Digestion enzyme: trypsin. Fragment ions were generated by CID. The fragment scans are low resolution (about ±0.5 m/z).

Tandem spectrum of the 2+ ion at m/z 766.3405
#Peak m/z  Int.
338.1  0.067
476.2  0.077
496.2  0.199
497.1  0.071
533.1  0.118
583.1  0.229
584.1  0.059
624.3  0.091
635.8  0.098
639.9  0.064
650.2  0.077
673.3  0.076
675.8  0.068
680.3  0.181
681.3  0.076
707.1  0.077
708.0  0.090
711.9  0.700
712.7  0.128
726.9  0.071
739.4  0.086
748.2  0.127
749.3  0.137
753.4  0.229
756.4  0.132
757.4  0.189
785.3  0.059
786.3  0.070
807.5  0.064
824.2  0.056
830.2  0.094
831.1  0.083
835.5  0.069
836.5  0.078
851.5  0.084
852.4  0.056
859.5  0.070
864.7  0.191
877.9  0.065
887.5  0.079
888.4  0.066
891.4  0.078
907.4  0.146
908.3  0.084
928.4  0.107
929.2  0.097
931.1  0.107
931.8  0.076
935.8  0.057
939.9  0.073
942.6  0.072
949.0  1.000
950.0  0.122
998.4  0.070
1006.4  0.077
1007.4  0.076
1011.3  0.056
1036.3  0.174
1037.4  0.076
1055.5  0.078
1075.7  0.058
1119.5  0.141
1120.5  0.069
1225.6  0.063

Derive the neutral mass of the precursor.
1530.666 Da, the result of (m/z minus 1.00728) times 2.

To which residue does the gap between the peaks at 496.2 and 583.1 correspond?
A gap of 86.9 fits serine (S), residue mass 87.0.

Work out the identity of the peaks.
{"338.1": "y2", "496.2": "y4", "497.1": "y4 M+1", "583.1": "y5", "584.1": "y5 M+1", "650.2": "b5", "757.4": "prec-H2O++", "949.0": "b7", "950.0": "b7 M+1", "1011.3": "y8", "1036.3": "b8", "1037.4": "b8 M+1"}

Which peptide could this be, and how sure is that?
(ac)-SDFEEWISGTYR
Match probability: 95%

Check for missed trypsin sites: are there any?
Missed cleavages: none.